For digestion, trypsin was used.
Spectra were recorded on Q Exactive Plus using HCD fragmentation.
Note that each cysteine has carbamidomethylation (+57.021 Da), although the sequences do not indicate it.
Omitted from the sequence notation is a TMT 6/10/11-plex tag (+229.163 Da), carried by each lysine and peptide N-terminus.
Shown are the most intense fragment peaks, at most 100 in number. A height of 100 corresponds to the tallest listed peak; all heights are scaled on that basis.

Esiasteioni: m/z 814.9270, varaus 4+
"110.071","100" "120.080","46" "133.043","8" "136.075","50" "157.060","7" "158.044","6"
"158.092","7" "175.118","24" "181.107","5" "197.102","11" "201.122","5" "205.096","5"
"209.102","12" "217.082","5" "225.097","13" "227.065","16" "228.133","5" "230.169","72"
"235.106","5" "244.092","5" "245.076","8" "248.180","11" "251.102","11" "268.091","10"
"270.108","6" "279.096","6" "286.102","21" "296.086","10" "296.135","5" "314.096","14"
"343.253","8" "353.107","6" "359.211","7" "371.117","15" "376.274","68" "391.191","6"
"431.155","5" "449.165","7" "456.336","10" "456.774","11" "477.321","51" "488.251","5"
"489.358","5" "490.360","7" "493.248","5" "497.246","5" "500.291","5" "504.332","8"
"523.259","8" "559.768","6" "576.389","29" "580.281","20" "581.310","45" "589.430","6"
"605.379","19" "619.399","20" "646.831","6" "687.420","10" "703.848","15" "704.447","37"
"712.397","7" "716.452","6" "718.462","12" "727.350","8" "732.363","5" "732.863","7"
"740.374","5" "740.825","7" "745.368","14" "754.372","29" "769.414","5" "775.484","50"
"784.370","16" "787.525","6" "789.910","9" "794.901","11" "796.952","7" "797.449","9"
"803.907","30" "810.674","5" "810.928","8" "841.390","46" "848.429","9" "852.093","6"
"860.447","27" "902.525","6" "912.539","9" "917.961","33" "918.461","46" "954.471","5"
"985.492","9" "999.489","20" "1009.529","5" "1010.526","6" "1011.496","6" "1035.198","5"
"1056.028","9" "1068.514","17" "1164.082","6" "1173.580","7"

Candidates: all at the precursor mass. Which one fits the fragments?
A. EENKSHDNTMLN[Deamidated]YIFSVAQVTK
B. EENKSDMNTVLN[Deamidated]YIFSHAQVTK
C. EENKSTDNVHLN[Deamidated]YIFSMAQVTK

The peptide is EENKSDMNTVLN[Deamidated]YIFSHAQVTK (B). Per candidate, the matched b and y ions number 7 for A, 20 for B and 7 for C.

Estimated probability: 0.98
Fragment assignments: 376.27 (y_1), 477.32 (y_2), 576.39 (y_3), 704.45 (y_4), 775.48 (y_5), 912.54 (y_6), 456.77 (y_6^2), 500.29 (y_7^2), 769.41 (y_11^2), 359.21 (b_1), 488.25 (b_2), 581.31 (b_6^2), 646.83 (b_7^2), 703.85 (b_8^2), 754.37 (b_9^2), 803.91 (b_10^2), 860.45 (b_11^2), 917.96 (b_12^2), 999.49 (b_13^2), 1056.03 (b_14^2), 687.42 (y_4-17), 745.37 (b_9-18^2), 794.90 (b_10-18^2), 1164.08 (b_16-18^2), 810.67 (prec-17^4), 181.11 (internal-HA-28), 197.10 (internal-SH-28), 201.12 (internal-TV), 209.10 (internal-HA), 225.10 (internal-SH), 228.13 (internal-QV), 235.11 (internal-FS), 244.09 (internal-EN), 251.10 (internal-N[Deamidated]Y-28), 279.10 (internal-N[Deamidated]Y), 296.14 (internal-SHA), 110.07 (immonium H), 120.08 (immonium F), 136.08 (immonium Y), 230.17 (cleaved tag), 810.93 (prec-17^4 isotope), 918.46 (b_12^2 isotope)